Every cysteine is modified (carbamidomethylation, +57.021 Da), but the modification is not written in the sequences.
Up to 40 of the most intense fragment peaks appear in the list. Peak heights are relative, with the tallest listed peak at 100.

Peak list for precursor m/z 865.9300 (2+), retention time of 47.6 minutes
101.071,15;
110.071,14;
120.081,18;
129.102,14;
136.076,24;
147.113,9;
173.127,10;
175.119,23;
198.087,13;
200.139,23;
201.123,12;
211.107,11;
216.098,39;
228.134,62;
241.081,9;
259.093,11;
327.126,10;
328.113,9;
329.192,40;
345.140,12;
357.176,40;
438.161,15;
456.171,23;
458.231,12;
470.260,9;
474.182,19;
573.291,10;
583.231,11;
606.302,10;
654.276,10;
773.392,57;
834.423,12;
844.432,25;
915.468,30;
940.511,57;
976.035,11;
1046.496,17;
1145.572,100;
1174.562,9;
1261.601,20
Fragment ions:
175.12 y1
329.19 y3
458.23 y4
773.39 y7
844.43 y8
915.47 y9
1046.50 y10
1174.56 y11
1261.60 y12
228.13 b2
357.18 b3
470.26 b4
211.11 b2-NH3
200.14 a2
173.13 internal LS-CO
198.09 internal SQ-H2O
201.12 internal LS
216.10 internal SQ
101.07 immonium Q
120.08 immonium F
Match: NLELSQMAAPAFEPGR [0.99]
Modified residues: none
Elemental formula: C75H119N21O24S
Matched intensity: 56%
Cleavages seen: 11 of 15
Taxon: Homo sapiens
Measured neutral mass: 1729.845 Da
Termini: one end was not made by the enzyme
Residues the ladder does not order: N1-L2, P10-F12, P14-G15

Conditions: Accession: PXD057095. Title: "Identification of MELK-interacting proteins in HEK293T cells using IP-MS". Sample: Homo sapiens. Sample details: strain: HEK293T; material: cell lysate; extract: anti-FLAG immunoprecipitate, 3×FLAG peptide eluate; time: 48 h after transfection. The digestion used trypsin. The measurements used Q Exactive HF as the mass spectrometer and HCD for fragmentation.